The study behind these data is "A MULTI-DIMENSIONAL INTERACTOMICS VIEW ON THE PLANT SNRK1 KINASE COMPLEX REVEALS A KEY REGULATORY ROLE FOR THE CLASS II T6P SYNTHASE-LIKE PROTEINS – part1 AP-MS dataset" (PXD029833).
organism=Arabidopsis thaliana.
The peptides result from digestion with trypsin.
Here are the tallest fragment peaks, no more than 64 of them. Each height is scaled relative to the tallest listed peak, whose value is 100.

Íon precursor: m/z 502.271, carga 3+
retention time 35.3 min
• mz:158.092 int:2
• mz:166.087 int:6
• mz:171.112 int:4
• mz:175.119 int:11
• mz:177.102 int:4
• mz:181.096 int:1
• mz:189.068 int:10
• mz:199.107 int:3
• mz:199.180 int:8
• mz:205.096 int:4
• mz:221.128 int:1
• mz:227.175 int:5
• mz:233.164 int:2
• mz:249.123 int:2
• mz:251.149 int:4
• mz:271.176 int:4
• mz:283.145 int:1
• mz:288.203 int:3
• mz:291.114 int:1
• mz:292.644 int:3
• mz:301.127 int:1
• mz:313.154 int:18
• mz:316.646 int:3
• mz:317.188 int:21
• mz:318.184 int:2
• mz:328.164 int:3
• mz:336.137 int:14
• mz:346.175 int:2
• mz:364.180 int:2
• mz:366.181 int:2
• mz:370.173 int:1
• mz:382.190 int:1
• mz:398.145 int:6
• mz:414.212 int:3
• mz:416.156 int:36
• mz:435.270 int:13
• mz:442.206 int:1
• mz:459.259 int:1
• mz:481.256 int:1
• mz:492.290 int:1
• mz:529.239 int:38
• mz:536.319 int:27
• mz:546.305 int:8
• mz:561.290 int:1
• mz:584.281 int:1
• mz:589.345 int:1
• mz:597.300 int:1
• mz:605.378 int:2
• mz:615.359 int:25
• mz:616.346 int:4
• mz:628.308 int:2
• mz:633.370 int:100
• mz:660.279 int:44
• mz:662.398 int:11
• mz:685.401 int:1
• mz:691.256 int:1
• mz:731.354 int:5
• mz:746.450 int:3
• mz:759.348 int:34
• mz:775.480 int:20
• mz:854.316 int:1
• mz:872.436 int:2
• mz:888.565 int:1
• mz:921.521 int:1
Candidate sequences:
#1 DYHLMVLPTFLR (99%)
Mods: none
Calculated monoisotopic mass: 1503.7908 Da
Explained intensity: 74%
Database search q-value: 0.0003
Specificity: one end was not made by the enzyme
Interpreted peaks: y1 175.119; y2 288.203; y3 435.270; y4 536.319; y5 633.370; y5^2+ 317.188; y6 746.450; b3 416.156; b4 529.239; b5 660.279; b6 759.348; b7 872.436; y1-NH3 158.092; y2-NH3 271.176; y5-H2O 615.359; y5-NH3 616.346; b3-H2O 398.145; a6 731.354; internal PT-CO 171.112; internal PT-H2O 181.096; internal PT 199.107; internal TF-CO 221.128; internal TF 249.123; internal HL 251.149; internal YH 301.127; internal PTF-H2O 328.164; internal PTF 346.175; internal HLM 382.190; internal YHL 414.212; internal LPTF 459.259; internal HLMV 481.256